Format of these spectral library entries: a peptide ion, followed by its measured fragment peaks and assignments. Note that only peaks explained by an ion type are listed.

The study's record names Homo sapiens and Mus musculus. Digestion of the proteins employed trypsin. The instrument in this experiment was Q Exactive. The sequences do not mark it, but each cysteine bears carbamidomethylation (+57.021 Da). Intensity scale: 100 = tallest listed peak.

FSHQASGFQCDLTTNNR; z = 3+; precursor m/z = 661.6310
175.119 / 17 (y1)
177.102 / 9 (int. GF-CO)
205.097 / 7 (int. GF)
266.125 / 5 (int. HQ)
272.136 / 6 (y2-NH3)
276.064 / 12 (int. CD)
276.133 / 8 (int. FQ)
289.161 / 7 (y2)
354.154 / 6 (b3-H2O)
372.166 / 10 (b3)
403.204 / 12 (y3)
487.225 / 5 (y4-NH3)
495.727 / 7 (b9++)
500.224 / 21 (b4)
504.251 / 55 (y4)
552.247 / 11 (y9-H2O++)
571.262 / 20 (b5)
605.299 / 100 (y5)
640.288 / 6 (b6-H2O)
658.291 / 11 (b6)
697.304 / 14 (b7-H2O)
700.376 / 5 (y6-H2O)
715.313 / 28 (b7)
718.385 / 43 (y6)
816.382 / 5 (y7-NH3)
833.408 / 50 (y7)
844.369 / 5 (b8-H2O)
862.384 / 30 (b8)
975.426 / 5 (y8-H2O)
990.439 / 16 (b9)
993.440 / 45 (y8)
1104.478 / 7 (y9-NH3)
1265.495 / 6 (b11)
Conf.: 99%